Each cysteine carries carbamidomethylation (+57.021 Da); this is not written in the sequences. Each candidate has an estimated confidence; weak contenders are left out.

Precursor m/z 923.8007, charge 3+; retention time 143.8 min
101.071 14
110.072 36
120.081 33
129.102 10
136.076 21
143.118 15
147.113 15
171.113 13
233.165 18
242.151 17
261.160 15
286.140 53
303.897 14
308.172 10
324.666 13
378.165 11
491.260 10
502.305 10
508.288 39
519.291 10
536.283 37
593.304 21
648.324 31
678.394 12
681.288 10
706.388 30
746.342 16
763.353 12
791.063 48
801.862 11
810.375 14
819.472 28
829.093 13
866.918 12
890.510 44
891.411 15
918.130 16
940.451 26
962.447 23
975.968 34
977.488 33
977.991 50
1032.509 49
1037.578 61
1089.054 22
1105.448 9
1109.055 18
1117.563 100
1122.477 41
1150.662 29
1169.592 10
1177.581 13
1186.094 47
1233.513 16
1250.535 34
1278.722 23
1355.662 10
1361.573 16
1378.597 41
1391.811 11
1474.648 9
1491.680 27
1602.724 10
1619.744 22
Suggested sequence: GLDLHGLLAFIQLQQCAQDRCNAK
Certainty: 0.99
Could also be: none
PTMs: only the fixed ones; Elemental formula: C118H193N37O36S2; Explained intensity: 86%; Protein's organism: Homo sapiens; Order not fixed by the main ion series: G1-L2, R20-A23
Identified fragments: 101.071 (immonium Q) | 110.072 (immonium H) | 120.081 (immonium F) | 129.102 (y1-H2O) | 143.118 (a2) | 147.113 (y1) | 171.113 (b2) | 233.165 (internal FI-CO) | 242.151 (internal IQ) | 261.160 (internal FI) | 286.140 (b3) | 308.172 (internal LHG) | 324.666 (y5++) | 502.305 (internal FIQL) | 508.288 (a5) | 519.291 (b10++) | 536.283 (b5) | 593.304 (b6) | 648.324 (y5) | 678.394 (a7) | 681.288 (y11-NH3++) | 706.388 (b7) | 746.342 (y12++) | 763.353 (y6) | 801.862 (y13-NH3++) | 810.375 (y13++) | 819.472 (b8) | 866.918 (y14++) | 890.510 (b9) | 891.411 (y7) | 918.130 (precursor-NH3+++) | 940.451 (y15++) | 962.447 (y8) | 975.968 (y16++) | 1032.509 (y17++) | 1037.578 (b10) | 1089.054 (y18++) | 1105.448 (y9-NH3) | 1109.055 (y19-NH3++) | 1117.563 (y19++) | 1122.477 (y9) | 1150.662 (b11) | 1177.581 (y20-NH3++) | 1186.094 (y20++) | 1233.513 (y10-NH3) | 1250.535 (y10) | 1278.722 (b12) | 1361.573 (y11-NH3) | 1378.597 (y11) | 1391.811 (b13) | 1474.648 (y12-NH3) | 1491.680 (y12) | 1602.724 (y13-NH3) | 1619.744 (y13)

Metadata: Taxon: Homo sapiens. Proteins were subjected to digestion with trypsin. Ion dissociation was performed by HCD.